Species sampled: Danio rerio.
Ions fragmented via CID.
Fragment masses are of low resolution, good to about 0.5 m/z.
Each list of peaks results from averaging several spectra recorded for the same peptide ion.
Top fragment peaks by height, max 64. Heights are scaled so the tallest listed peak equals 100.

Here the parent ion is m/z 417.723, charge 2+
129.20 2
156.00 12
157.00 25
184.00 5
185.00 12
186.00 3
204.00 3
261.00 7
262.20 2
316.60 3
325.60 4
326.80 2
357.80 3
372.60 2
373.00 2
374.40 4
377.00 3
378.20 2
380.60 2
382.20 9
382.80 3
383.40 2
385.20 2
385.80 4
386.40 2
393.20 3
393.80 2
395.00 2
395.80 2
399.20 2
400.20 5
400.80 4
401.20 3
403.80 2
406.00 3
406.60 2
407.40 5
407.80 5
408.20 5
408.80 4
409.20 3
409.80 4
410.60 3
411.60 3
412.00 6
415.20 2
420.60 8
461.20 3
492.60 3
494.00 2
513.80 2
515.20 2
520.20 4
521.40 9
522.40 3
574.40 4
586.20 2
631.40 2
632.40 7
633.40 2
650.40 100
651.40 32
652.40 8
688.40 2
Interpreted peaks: 374.40 y4, 521.40 y5 +M(+15.99), 650.40 y6 +E, 382.20 y7++ +I, 185.00 b2 +AI, 461.20 b4 +EM(+15.99), 574.40 b5 +L, 631.40 b6 +G, 688.40 b7 +G, 129.20 y1-H2O, 632.40 y6-H2O, 157.00 a2, 522.40 y5 13C, 651.40 y6 13C
Peptide: AIEM(+15.99)LGGK (prob. 99%)
Formula: C35H63N9O12S; Intensity explained: 56%; Taxon: Danio rerio